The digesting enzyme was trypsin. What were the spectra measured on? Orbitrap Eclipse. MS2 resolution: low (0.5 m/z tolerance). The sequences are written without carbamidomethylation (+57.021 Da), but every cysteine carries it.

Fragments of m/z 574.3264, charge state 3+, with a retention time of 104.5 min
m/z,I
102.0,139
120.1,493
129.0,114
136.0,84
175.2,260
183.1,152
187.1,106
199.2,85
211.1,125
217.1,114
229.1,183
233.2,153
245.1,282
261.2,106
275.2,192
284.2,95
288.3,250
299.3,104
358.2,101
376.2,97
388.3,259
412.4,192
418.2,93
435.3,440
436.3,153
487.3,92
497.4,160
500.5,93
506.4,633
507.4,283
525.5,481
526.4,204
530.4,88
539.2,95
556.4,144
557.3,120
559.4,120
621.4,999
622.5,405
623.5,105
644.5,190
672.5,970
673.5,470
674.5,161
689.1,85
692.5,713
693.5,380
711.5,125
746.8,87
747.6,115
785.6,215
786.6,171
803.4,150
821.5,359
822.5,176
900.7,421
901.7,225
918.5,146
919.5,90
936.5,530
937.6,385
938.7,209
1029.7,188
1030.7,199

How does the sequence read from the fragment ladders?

Precursor (3+) at m/z 574.3264: neutral mass 1719.957 Da.

y ions in order from the C-terminus, measured from water plus a proton (19.018):
y1 175.2: +156.2 = R
y2 288.3: +113.1 = L/I
y3 435.3: +147.0 = F
y4 506.4: +71.1 = A
y5 621.4: +115.0 = D
y6 692.5: +71.1 = A
y7 821.5: +129.0 = E
y8 936.5: +115.0 = D
Spacing between the final y ion and MH+: 784.5 = an open gap

b ions, from the N-terminus, starting at a proton (1.007):
b? 299.3: +298.3 = an open gap
b? 412.4: +113.1 = L/I
b? 672.5: +260.1 = possibly E + M, or F + L/I, or L/I + M(+15.99), or P + Y
b? 785.6: +113.1 = L/I
b? 900.7: +115.1 = D
b? 1029.7: +129.0 = E

Combined: {298.3}L{260.1}LDEADAFLR. These steps give only the mass of each gap. Leu and Ile weigh the same, so both are written L.

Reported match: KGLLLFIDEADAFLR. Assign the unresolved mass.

Gap 298.3 -> KGL (298.200)
Gap 260.1 -> LF (260.152)
Calculated mass 1719.956 Da; observed 1719.957 Da.

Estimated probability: 0.99
Explained peaks: 120.1: immonium F; 175.2: y1; 288.3: y2; 299.3: b3; 412.4: b4; 435.3: y3; 436.3: y3 iso1; 506.4: y4; 507.4: y4 iso1; 525.5: b5 or y9++; 621.4: y5; 622.5: y5 iso1; 672.5: b6; 673.5: b6 iso1; 692.5: y6; 693.5: y6 iso1; 785.6: b7; 821.5: y7; 822.5: y7 iso1; 900.7: b8; 901.7: b8 iso1; 936.5: y8; 937.6: y8 iso1; 1029.7: b9